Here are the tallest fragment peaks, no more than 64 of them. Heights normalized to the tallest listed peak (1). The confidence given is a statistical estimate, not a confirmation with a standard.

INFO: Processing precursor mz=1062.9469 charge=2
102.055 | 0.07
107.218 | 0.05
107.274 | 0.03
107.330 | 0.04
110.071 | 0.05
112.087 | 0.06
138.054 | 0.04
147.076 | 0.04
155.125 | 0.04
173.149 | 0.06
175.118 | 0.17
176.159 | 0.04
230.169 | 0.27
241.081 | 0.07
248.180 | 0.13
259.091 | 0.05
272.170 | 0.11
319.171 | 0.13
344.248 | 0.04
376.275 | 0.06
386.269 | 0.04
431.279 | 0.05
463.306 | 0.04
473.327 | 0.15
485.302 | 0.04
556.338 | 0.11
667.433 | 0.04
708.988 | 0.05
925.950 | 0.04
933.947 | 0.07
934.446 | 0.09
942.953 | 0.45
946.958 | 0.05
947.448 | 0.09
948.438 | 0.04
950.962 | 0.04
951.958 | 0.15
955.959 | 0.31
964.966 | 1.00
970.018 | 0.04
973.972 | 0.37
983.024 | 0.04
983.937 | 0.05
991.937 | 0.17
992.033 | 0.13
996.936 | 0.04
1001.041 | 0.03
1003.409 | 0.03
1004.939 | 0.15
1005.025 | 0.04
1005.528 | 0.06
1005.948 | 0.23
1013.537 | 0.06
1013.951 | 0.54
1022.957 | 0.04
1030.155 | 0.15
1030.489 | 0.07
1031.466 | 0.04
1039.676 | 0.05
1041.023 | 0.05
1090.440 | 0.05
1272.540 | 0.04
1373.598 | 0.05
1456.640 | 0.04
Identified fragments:
m/z 175.118: y1
m/z 319.171: y3
m/z 1003.409: y9
m/z 1090.440: y10
m/z 1272.540: y12-H3PO4
m/z 1373.598: y13-H3PO4
m/z 556.338: b3-H3PO4
m/z 1013.951: precursor-H3PO4²⁺
m/z 102.055: imm(E)
m/z 112.087: imm(R-NH3)
m/z 230.169: intact tag
Potential peptides:
1. (+229.16)-S(+79.97)RTTS(+79.97)LSSSYSMEGSR (confidence 45%)
2. (+229.16)-S(+79.97)RTTSLS(+79.97)SSYSMEGSR (confidence 10%)
3. (+229.16)-S(+79.97)RTT(+79.97)SLSSSYSMEGSR (confidence 10%)
4. (+229.16)-SRT(+79.97)TS(+79.97)LSSSYSMEGSR (confidence 10%)
Measured neutral mass: 2123.879 Da

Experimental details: The material is from Danio rerio. Experimental condition: material: liver; extract: IMAC phosphopeptide enrichment; tmt mix: wild type and elovl6 knockout livers. The digestion used trypsin. Peptides were fragmented with HCD and the spectra were recorded on Q Exactive Plus.